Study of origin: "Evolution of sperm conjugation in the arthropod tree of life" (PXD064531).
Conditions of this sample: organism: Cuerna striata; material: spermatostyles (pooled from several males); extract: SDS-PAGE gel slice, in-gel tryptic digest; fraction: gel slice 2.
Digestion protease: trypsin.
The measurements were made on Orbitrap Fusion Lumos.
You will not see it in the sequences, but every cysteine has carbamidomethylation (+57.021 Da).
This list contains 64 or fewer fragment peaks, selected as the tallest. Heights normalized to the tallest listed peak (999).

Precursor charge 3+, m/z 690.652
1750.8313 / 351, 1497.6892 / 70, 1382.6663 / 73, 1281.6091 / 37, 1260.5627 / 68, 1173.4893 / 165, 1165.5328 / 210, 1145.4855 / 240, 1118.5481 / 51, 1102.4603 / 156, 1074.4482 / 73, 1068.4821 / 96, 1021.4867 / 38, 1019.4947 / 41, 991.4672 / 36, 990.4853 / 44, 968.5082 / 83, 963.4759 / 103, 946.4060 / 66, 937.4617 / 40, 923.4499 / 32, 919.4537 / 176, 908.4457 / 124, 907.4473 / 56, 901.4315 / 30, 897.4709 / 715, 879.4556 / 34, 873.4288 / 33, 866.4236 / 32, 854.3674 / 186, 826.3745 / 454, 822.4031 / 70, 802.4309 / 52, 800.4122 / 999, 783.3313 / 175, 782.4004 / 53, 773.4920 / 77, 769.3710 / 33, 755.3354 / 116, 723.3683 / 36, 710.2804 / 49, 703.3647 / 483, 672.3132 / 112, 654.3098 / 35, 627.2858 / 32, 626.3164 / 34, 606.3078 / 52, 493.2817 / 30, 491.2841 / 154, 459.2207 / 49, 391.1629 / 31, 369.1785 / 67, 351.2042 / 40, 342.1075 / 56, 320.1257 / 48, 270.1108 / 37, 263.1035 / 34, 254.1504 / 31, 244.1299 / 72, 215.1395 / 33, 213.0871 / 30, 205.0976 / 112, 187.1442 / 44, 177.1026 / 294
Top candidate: not identified
Measured neutral mass: 2068.934 Da